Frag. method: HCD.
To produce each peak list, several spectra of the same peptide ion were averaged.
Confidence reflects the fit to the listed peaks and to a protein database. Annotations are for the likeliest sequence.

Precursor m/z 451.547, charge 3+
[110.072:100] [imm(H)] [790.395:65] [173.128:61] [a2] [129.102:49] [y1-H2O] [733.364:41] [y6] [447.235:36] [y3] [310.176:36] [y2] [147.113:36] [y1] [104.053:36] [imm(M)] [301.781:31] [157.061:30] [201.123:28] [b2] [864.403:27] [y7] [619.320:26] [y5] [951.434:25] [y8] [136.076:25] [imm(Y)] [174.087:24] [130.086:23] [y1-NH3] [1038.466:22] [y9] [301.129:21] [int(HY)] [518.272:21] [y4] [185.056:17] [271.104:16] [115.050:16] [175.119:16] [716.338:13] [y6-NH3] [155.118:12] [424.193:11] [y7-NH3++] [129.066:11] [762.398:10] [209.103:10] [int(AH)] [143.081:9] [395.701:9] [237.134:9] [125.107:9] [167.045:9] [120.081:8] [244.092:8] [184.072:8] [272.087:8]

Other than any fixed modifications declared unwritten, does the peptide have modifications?
The answer is no.

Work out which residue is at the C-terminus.
Lysine, written K.

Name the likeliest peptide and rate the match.
LSNSSMNTAHYK
Confidence in the match: almost certain, 99%

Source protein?
Periplasmic oligopeptide-binding protein OppA (oppA, P23843), residues 457 to 468.

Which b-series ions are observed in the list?
b2.